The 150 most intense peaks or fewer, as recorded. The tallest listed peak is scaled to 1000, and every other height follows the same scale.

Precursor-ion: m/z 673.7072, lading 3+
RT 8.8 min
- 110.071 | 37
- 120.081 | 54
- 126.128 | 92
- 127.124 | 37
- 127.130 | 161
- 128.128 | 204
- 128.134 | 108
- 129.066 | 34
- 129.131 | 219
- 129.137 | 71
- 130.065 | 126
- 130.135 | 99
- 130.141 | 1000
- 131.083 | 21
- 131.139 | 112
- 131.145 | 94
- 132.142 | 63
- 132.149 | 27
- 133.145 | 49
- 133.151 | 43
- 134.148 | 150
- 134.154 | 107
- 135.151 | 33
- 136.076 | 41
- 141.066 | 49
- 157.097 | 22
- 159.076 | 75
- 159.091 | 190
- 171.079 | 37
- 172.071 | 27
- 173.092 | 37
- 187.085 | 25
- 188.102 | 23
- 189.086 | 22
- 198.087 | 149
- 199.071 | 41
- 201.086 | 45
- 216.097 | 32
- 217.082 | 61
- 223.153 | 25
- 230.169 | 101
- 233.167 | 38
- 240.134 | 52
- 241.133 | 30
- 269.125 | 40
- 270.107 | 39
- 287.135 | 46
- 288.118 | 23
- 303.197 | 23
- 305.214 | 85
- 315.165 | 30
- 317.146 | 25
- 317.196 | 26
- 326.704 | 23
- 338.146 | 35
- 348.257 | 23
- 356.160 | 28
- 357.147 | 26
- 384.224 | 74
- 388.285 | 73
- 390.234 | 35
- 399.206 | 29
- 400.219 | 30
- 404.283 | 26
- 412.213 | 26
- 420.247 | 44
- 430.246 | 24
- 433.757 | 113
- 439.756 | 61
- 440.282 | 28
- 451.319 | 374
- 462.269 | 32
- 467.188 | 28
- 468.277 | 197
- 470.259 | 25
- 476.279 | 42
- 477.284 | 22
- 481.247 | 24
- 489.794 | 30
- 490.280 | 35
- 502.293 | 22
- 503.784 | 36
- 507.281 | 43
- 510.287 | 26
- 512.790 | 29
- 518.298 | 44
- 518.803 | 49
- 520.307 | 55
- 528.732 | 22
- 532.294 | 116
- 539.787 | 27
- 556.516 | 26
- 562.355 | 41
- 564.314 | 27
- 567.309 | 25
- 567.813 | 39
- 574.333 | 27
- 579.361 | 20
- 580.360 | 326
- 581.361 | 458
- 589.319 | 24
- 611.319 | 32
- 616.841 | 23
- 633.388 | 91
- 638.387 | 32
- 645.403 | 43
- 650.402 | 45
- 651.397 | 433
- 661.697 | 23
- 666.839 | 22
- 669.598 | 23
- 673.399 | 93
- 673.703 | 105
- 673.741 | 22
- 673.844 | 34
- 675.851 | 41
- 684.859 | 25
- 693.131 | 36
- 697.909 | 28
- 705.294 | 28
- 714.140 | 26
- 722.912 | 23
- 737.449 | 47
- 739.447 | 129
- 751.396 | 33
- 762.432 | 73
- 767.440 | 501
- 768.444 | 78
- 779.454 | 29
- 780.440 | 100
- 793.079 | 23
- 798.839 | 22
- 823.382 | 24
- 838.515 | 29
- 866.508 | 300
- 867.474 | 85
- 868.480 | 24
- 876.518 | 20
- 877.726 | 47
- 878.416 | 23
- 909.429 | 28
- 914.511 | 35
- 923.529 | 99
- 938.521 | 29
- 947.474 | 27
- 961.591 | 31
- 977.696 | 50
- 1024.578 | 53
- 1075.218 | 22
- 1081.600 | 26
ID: (tmtpro)-YLWVGTGASEAEK(tmtpro) - very high
Mods: a TMTpro tag on the N-terminus and a TMTpro tag on K13
Formula: C80[13C]14H145N17[15N]4O27
Calculated mass: 2018.0970 Da
Precursor error: +1.4 ppm
Share of listed intensity explained: 69%
Taxon: Homo sapiens
Specificity: one end was not made by the enzyme
Peak labels:
130.141 → tag reporter
767.440 → b3
581.361 → b2
651.397 → y3
451.319 → y1
580.360 → y2
866.508 → b4
129.131 → tag reporter
128.128 → tag reporter
468.277 → b1
159.091 → W immonium
127.130 → tag reporter
134.148 → tag reporter
198.087 → GTG-H2O internal
739.447 → a3
131.139 → tag reporter
128.134 → tag reporter
134.154 → tag reporter
673.703 → p³⁺
780.440 → y4
923.529 → b5
130.135 → tag reporter
131.145 → tag reporter
126.128 → tag reporter
633.388 → y3-H2O
867.474 → y5
305.214 → cleaved tag
768.444 → b3 iso1
159.076 → GT internal
762.432 → y4-H2O
129.137 → tag reporter
132.142 → tag reporter
217.082 → SE internal
1024.578 → b6
133.145 → tag reporter
141.066 → GT-H2O internal
287.135 → GTGA internal
201.086 → EA internal
133.151 → tag reporter
562.355 → y2-H2O
136.076 → Y immonium
199.071 → SE-H2O internal
270.107 → ASE-H2O internal
173.092 → EA-CO internal
127.124 → tag reporter
129.066 → GA internal
135.151 → tag reporter
216.097 → GTG internal
315.165 → VGTG internal
838.515 → a4
440.282 → a1
132.149 → tag reporter
539.787 → y8-H2O²⁺
1081.600 → b7
317.196 → y3-H2O²⁺
317.146 → TGAS internal
868.480 → y5 iso1
288.118 → ASE internal
189.086 → SE-CO internal
157.097 → VG internal
131.083 → GT-CO internal

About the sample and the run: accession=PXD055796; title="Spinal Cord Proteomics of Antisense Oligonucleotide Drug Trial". The sample material stems from Homo sapiens. Sample conditions: run type: fraction series; material: spinal cord tissue; extract: high-pH reversed-phase peptide fraction; fraction: 05. Proteins were digested with trypsin. MS/MS on Orbitrap Astral, fragmentation by HCD.